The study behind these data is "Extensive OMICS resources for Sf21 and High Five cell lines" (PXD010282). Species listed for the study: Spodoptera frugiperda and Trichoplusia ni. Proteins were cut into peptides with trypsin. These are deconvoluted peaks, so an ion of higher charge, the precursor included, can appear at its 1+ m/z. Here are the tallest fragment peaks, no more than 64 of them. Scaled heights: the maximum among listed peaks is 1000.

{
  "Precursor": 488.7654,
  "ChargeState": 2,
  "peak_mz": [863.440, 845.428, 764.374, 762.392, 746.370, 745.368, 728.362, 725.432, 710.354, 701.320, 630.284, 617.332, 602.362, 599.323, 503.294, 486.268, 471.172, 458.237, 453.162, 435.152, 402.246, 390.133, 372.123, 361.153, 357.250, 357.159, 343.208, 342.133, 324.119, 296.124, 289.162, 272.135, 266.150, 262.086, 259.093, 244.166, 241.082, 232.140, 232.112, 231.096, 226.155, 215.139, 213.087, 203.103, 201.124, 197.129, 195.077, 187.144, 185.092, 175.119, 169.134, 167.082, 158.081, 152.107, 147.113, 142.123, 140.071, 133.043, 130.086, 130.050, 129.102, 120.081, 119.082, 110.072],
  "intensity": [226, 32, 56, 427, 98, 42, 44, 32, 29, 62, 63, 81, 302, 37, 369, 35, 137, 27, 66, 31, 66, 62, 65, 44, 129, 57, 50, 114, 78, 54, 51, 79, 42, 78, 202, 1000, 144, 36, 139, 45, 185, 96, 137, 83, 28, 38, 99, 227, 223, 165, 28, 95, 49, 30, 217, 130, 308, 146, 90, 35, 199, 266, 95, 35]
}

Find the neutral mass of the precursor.
Computed: 975.516 Da. Method: (m/z − 1.00728) × 2.

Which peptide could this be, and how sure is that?
ITC[+57.0215]VTLNR, 99%

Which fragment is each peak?
133.04: imm(C(cam)) | 175.12: y1 | 187.14: a2 | 197.13: b2-H2O | 215.14: b2 | 272.14: y2-NH3 | 289.16: y2 | 357.16: b3-H2O | 361.15: int TC[+57.0215]V | 402.25: y3 | 486.27: y4-NH3 | 503.29: y4 | 602.36: y5 | 745.37: y6-NH3 | 762.39: y6 | 845.43: y7-H2O | 863.44: y7

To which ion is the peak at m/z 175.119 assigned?
At m/z 175.119: y1, corresponding to the last residue (R), charge 1+.

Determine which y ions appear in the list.
y1, y2, y3, y4, y5, y6 and y7.

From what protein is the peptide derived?
P21-activated protein kinase-interacting protein 1-like (LOC118272818, A0A9R0D9D6, Spodoptera frugiperda), residues 290 to 297; the same sequence is also encoded elsewhere (other genes: 1).